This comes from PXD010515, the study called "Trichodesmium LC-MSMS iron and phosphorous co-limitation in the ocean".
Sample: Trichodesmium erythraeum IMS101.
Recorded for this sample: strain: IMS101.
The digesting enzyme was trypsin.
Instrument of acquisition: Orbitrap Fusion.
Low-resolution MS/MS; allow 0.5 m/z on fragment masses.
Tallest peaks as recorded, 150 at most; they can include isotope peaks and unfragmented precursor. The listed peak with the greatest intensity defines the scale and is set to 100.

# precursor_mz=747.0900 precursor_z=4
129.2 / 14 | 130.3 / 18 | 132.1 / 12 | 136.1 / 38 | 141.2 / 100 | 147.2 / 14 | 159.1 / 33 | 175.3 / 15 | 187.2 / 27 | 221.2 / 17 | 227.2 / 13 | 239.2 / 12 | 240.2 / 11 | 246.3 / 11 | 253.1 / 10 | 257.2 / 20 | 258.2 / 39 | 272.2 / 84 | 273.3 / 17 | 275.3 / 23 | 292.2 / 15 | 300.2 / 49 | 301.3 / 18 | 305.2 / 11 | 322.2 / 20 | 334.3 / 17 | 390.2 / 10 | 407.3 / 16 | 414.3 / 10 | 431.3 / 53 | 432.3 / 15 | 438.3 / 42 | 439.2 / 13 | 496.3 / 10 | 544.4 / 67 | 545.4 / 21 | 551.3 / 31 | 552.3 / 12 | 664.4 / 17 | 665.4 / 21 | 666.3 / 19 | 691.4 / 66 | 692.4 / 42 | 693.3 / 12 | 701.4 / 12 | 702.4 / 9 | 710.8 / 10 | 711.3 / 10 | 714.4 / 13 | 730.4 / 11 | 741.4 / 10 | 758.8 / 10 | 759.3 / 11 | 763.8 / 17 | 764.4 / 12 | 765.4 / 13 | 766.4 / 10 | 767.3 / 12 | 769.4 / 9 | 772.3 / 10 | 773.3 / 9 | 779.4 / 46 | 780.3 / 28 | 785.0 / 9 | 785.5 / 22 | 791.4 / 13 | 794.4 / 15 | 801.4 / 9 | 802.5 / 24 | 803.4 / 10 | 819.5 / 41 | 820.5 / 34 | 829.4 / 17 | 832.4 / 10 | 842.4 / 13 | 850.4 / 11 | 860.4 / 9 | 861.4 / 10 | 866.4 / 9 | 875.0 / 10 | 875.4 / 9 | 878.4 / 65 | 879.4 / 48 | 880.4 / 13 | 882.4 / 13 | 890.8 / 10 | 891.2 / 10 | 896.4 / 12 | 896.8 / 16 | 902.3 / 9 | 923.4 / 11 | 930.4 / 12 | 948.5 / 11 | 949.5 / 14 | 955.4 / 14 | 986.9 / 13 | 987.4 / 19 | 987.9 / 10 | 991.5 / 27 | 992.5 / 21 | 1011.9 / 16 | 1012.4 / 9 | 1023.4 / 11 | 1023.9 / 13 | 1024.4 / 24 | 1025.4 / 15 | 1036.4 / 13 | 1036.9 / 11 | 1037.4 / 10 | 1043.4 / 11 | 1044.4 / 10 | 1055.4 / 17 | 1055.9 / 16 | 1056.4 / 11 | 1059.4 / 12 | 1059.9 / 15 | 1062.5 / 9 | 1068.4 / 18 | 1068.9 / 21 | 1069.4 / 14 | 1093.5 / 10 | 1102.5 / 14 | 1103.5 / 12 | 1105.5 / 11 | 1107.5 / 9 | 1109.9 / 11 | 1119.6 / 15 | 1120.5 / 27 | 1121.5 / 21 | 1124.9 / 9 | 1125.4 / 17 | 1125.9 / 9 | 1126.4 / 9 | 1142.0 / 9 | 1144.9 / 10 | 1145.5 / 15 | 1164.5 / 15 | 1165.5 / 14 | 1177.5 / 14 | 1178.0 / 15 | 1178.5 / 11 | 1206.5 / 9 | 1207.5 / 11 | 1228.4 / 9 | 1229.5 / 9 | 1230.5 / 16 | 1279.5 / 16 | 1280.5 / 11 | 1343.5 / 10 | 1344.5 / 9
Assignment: IWYGIATAHDFETHDGM[Oxidation]TEENLYQK (0.99)
PTMs: oxidation on M17
Formula: C133H189N33O44S
Monoisotopic mass: 2984.3287 Da
Precursor mass error: +0.7 ppm
Intensity explained: 17%
Backbone bonds with an ion: 10 of 24
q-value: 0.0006
From protein: Photosystem I P700 chlorophyll a apoprotein A2 (psaB, Q10VT8)
Position in protein: 21-45
Labelled peaks:
147.2,y1
275.3,y2
438.3,y3
551.3,y4
665.4,y5
794.4,y6
923.4,y7
1024.4,y8
791.4,y13^2
300.2,b2
257.2,y2-18
272.2,a2
1343.5,y11 or y23^2
136.1,imm(Y)
159.1,imm(W)
439.2,y3 M+1
552.3,y4 M+1
1025.4,y8 M+1